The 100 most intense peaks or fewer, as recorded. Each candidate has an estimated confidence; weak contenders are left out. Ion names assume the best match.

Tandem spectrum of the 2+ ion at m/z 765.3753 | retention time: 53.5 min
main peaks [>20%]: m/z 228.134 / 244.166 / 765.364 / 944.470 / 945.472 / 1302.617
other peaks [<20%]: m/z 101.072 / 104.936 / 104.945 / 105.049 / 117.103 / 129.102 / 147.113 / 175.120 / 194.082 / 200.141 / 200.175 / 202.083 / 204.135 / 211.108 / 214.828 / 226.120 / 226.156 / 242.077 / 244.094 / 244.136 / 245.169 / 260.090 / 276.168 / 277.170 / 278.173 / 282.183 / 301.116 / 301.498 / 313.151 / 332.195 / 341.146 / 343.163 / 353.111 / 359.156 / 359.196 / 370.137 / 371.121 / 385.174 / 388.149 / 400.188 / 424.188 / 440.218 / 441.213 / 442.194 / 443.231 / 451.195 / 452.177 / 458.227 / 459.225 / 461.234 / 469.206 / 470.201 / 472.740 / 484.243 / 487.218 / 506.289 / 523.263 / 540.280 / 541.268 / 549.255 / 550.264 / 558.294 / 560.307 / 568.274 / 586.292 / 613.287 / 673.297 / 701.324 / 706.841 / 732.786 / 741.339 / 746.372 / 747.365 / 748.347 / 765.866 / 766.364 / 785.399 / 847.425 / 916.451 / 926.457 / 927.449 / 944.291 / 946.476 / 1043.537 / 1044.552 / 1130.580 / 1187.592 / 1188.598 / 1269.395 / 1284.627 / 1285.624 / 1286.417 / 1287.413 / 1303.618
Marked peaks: 101.072 Imm-Q, 129.102 y1-H2O, 147.113 y1, 200.141 a2, 204.135 y2, 211.108 b2-NH3, 228.134 b2, 242.077 internal-N[Deamidated]GS-H2O, 244.094 internal-QN[Deamidated], 260.090 internal-N[Deamidated]GS, 301.116 internal-QN[Deamidated]G, 332.195 y3, 343.163 b3, 359.156 internal-N[Deamidated]GSV, 385.174 internal-PTGE, 388.149 internal-QN[Deamidated]GS, 400.188 b4, 443.231 y4-H2O, 459.225 a5, 461.234 y4, 469.206 b5-H2O, 472.740 y9(2+), 484.243 internal-PTGEV, 487.218 b5, 558.294 a6, 560.307 y5, 568.274 b6-H2O, 586.292 b6, 613.287 internal-PTGEVE, 706.841 y14-H2O(2+), 746.372 y7, 847.425 y8, 926.457 y9-H2O, 927.449 y9-NH3, 944.470 y9, 945.472 y9 13C, 946.476 y9 13C2, 1043.537 y10, 1130.580 y11, 1187.592 y12, 1188.598 y12 13C, 1284.627 y13-H2O, 1285.624 y13-H2O 13C, 1302.617 y13, 1303.618 y13 13C
Leading candidate: VQN[Deamidated]GSVPTGEVEQGK
Confidence: almost certain
Precursor error: -0.6 ppm
Intensity explained: 54%
Bond coverage: 12 of 14
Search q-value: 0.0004
Source protein: non-specific serine/threonine protein kinase (SLK, E1BQV7)

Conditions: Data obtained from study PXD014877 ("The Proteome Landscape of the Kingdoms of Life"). Experimental condition: organism: Gallus gallus; fraction: high-pH fraction 7. Peptides were produced with trypsin as the protease. Measured on Q Exactive (HCD).